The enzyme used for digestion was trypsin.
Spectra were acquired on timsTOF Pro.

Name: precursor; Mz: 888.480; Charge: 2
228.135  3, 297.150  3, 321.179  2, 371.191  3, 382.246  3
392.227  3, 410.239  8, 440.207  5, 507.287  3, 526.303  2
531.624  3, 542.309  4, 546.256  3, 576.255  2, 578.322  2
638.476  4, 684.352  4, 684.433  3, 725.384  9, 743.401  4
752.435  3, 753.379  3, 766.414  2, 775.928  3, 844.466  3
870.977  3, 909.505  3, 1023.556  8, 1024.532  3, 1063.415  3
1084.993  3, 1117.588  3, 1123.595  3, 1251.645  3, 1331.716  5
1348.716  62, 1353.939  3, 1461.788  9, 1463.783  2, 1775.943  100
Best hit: [Carbamidomethyl]-GLSIPQVDAIFSSTRK (0.70); or something unlisted (0.30)
Measured neutral mass: 1774.945 Da
Identified fragments: b2 = 228.135; b3-H2O = 297.150; b4-H2O = 410.239; internal PQVD = 440.207; b5-H2O = 507.287; y5 = 578.322; y6 = 725.384; b7 = 752.435; y14-NH3²⁺ = 766.414; y8 = 909.505; y9 = 1024.532; y10 = 1123.595; y11 = 1251.645; y12 = 1348.716; y13 = 1461.788; precursor = 1775.943